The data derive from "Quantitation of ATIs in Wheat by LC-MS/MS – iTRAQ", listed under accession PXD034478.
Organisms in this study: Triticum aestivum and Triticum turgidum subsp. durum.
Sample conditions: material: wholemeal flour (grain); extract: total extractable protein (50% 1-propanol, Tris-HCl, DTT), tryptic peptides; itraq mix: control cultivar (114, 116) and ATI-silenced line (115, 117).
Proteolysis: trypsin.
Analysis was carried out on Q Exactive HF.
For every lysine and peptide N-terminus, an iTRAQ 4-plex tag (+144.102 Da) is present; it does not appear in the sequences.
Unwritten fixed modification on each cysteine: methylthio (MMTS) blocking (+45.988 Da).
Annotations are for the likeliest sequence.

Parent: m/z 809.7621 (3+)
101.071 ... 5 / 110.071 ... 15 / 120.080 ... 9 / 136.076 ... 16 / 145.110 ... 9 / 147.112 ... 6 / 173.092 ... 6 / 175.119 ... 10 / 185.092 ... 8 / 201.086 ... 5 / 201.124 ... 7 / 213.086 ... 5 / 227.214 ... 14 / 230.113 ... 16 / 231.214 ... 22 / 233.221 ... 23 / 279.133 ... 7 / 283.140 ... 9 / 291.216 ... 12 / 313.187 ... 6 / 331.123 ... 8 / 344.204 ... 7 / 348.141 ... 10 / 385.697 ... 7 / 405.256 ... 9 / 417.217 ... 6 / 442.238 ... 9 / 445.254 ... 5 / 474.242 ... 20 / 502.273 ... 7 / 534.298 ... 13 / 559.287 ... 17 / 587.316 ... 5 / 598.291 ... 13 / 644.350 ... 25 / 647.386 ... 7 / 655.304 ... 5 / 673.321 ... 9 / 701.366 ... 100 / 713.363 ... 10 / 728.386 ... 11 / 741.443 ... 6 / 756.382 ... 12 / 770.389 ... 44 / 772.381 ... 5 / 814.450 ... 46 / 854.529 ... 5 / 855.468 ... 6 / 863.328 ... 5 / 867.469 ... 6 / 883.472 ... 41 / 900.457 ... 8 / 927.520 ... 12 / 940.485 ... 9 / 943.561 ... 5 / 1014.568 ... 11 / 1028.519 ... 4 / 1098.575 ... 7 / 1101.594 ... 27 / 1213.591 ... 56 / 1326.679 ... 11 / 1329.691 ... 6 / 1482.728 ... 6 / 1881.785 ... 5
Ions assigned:
y1 175.119
y4 417.217
y5 474.242
y6 587.316
y7 644.350
y8 701.366
y9 814.450
y10 927.520
y11 1014.568
y12 1101.594
y14 1329.691
b3 344.204
b4 445.254
b5 502.273
b6 559.287
b8 713.363
b9 770.389
b10 883.472
b11 940.485
b13 1098.575
b14 1213.591
b15 1326.679
b17-H2O 1482.728
int. AT 173.092
int. LS 201.124
int. GAT 230.113
int. GSAD 331.123
tag ion 145.110
Ranked matches:
1. AGATGGPGGLGSADLSSLLGGLGGNAR: 0.99
Modifications: only the fixed ones; Chemical formula: C98[13C]3H171N32[15N]O36; Error: +0.4 ppm; Explained intensity: 62%; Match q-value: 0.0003; Residues the ladder does not order: A1-A3, P7-G8, S12-A13, G24-A26